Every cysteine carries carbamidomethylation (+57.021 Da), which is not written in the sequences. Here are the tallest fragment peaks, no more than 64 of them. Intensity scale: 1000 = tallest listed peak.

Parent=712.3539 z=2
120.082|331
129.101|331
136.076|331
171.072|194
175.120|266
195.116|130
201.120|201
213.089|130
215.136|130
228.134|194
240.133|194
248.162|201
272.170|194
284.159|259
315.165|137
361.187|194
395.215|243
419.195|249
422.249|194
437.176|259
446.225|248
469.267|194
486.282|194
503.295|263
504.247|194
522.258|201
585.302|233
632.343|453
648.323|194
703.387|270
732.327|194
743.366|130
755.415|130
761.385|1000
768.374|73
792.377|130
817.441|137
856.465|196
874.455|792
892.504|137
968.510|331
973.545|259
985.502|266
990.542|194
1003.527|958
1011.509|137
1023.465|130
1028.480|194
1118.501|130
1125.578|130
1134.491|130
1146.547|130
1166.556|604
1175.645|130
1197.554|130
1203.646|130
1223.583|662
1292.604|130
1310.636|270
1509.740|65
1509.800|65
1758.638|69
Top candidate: ISGYEIEESIQR
Conf.: more likely than not
Not ruled out: LSGYEIEESIQR, less likely
These differ only by I and L, which have the same mass.
Observed mass: 1422.693 Da
Ion assignments for the first candidate:
136.076,imm Y
175.120,y1
201.120,b2
240.133,b3-H2O
503.295,y4
632.343,y5
743.366,y6-H2O
761.385,y6
792.377,b7
856.465,y7-H2O
874.455,y7
985.502,y8-H2O
1166.556,y9
1223.583,y10
1292.604,y11-H2O
1310.636,y11

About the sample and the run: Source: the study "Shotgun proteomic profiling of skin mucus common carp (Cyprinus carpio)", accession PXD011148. The sample was taken from Cyprinus carpio. Conditions of this sample: material: skin mucus; treatment: non-exposed control; group: non-exposed control. Enzyme used for proteolysis: trypsin. For these measurements the instrument was TripleTOF 5600.